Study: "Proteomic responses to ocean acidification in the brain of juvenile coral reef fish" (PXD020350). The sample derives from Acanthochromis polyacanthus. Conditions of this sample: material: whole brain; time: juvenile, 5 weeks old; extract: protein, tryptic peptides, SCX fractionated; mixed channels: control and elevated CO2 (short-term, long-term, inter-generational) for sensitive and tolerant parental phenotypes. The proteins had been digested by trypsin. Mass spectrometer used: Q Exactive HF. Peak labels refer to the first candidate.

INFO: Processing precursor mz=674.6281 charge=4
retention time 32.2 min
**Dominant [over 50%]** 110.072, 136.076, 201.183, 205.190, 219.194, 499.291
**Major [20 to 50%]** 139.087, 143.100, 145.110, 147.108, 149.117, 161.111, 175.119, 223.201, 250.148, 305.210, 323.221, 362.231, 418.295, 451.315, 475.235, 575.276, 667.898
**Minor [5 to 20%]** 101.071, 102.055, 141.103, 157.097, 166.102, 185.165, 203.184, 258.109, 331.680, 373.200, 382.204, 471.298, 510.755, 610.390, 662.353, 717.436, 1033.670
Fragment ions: {"136.076": "imm Y", "110.072": "imm H", "499.291": "b2", "451.315": "y1", "362.231": "b1", "475.235": "b6 2+", "305.210": "intact tag", "575.276": "b8 2+", "667.898": "y9 2+", "250.148": "b2 2+", "471.298": "a2", "717.436": "y10 2+", "610.390": "y8 2+", "373.200": "b4-H2O 2+", "102.055": "imm E", "662.353": "b3", "382.204": "b4 2+", "258.109": "int. EGA", "1033.670": "y6", "510.755": "b7 2+", "331.680": "b3 2+"}
Ranking:
* (itraq8)-GHYTEGAELVDSVLDVVRK(itraq8) [very high]
Calculated monoisotopic mass: 2694.4802 Da | Backbone bonds with an ion: 12 of 18 | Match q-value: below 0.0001 | Observed mass: 2694.483 Da | Stretches of unproven order: E5-G6, S12-V13, L14-R18